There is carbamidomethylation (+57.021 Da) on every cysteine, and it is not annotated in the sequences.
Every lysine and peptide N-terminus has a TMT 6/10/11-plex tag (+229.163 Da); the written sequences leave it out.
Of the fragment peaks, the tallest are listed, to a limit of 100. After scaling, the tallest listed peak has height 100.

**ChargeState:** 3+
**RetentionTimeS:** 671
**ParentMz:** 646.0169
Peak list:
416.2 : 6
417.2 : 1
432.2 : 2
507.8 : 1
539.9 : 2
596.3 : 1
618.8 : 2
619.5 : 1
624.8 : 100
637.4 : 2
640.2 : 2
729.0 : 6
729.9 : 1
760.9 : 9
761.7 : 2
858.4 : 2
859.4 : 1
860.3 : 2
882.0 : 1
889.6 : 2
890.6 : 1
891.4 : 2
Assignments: 416.2 -> y3, 417.2 -> y3 M+1, 640.2 -> parent-H2O+++, 760.9 -> b9++
Top hit: SKM[Oxidation]QEQQADLQR
ID confidence: high
Mods: oxidation on M3
Formula: C74[13C]8H140N22[15N]2O27S
Calculated monoisotopic mass: 1935.0250 Da
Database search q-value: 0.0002
Organism: Homo sapiens
Precursor neutral mass: 1935.029 Da
Order taken from the database: S1-D9, L10-R12

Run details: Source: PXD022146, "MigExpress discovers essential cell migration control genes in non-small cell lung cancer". The biological source of the sample is Homo sapiens. Recorded for this sample: material: cultured cells (cell lysate); medium: RPMI with 10% FBS. Digestion was done with trypsin. For these measurements the instrument was Orbitrap Fusion Lumos and fragmentation was done by CID. Fragment m/z values are accurate only to about 0.5.